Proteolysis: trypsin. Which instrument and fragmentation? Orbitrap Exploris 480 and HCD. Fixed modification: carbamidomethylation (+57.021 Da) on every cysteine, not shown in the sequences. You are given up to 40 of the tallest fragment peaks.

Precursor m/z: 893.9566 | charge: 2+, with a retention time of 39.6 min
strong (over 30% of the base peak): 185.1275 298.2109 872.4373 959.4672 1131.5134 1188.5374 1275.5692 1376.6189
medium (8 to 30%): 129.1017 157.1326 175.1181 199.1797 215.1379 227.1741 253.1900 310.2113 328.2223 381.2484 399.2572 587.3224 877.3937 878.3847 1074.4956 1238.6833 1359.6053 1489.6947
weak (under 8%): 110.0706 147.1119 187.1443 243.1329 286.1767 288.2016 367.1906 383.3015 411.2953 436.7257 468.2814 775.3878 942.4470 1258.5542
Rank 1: IAILTSGGDSPGMNNAIR
Certainty: 99%
Elemental formula: C74H127N23O26S
Calculated monoisotopic mass: 1785.9043 Da
Explained intensity: 84%
Backbone bonds with an ion: 13 of 17
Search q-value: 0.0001
Neutral mass: 1785.899 Da
Peak assignments: 175.1181 -> y_1 | 288.2016 -> y_2 | 587.3224 -> y_5 | 775.3878 -> y_7 | 872.4373 -> y_8 | 959.4672 -> y_9 | 1074.4956 -> y_10 | 1131.5134 -> y_11 | 1188.5374 -> y_12 | 1275.5692 -> y_13 | 1376.6189 -> y_14 | 1489.6947 -> y_15 | 185.1275 -> b_2 | 298.2109 -> b_3 | 411.2953 -> b_4 | 942.4470 -> y_9-17 | 157.1326 -> a_2 | 383.3015 -> a_4 | 187.1443 -> int LT-28 | 199.1797 -> int IL-28 | 215.1379 -> int LT | 227.1741 -> int IL | 310.2113 -> int ILT-18 | 328.2223 -> int ILT | 399.2572 -> int AILT